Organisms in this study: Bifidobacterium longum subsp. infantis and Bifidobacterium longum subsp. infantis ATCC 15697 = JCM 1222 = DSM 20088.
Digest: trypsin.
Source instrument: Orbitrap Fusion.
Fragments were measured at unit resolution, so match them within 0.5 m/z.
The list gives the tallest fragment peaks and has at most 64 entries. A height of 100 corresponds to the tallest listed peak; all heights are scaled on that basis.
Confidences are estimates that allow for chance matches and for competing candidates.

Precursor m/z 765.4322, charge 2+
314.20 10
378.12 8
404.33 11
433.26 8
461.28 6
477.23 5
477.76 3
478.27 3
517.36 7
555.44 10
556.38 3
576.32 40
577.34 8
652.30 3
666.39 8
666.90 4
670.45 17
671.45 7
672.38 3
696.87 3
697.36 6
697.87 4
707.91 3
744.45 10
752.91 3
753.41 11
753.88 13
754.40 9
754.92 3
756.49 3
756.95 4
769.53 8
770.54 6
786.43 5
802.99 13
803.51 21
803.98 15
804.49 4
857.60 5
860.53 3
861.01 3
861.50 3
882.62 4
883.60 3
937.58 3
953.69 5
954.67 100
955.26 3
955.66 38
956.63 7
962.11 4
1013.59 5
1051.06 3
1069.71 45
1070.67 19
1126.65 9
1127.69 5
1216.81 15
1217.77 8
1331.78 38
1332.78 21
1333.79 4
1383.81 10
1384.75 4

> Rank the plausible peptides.
1. VVDFDPINIISAVK | secure, 99%

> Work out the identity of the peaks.
314.20 b3, 404.33 y4, 433.26 a4, 461.28 b4, 517.36 y5, 576.32 b5, 577.34 b5 iso1, 666.39 y12^2, 744.45 y7, 756.49 parent-18^2, 786.43 b7, 857.60 y8, 882.62 b8-18, 937.58 y9-17, 954.67 y9, 1013.59 b9, 1069.71 y10, 1070.67 y10 iso1, 1126.65 b10, 1127.69 b10 iso1, 1216.81 y11, 1217.77 y11 iso1, 1331.78 y12, 1332.78 y12 iso1, 1383.81 b13, 1384.75 b13 iso1

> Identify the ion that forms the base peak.
At m/z 954.67: y9, corresponding to the last 9 residues (PINIISAVK), charge 1+.